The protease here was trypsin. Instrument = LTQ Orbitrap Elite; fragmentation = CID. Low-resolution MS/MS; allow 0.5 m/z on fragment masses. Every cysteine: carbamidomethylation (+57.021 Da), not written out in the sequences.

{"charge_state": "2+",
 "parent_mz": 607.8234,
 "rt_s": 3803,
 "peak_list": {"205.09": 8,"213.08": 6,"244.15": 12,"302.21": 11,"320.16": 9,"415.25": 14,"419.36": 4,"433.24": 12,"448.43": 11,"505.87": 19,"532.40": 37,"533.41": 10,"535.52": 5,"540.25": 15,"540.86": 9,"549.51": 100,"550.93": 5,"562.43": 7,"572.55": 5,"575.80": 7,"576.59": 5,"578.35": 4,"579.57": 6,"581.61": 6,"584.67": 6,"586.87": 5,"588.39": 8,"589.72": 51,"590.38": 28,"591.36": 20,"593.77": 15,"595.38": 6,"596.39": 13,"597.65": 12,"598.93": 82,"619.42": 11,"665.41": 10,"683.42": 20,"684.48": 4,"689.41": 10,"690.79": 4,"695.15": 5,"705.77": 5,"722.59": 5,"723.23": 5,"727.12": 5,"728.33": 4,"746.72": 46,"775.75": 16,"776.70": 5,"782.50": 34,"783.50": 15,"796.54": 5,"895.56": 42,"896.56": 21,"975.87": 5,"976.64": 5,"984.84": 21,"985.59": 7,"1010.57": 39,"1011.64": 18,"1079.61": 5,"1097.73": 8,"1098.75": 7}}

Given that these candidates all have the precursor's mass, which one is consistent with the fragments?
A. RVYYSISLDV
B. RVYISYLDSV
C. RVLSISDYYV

Answer: B
The b and y ion matches total 6 for A, 16 for B and 2 for C.

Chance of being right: 0.99
Identified fragments:
y2 205.09
y3-H2O 302.21
y3 320.16
y4-H2O 415.25
b3 419.36
y4 433.24
b7²⁺ 448.43
b8²⁺ 505.87
b4 532.40
b4+i 533.41
b9²⁺ 549.51
y5-H2O 578.35
y5 596.39
parent-H2O²⁺ 598.93
b5 619.42
y6-H2O 665.41
y6 683.42
y6+i 684.48
b6 782.50
b6+i 783.50
y7 796.54
b7 895.56
b7+i 896.56
b8 1010.57
b8+i 1011.64
b9-H2O 1079.61
b9 1097.73
b9+i 1098.75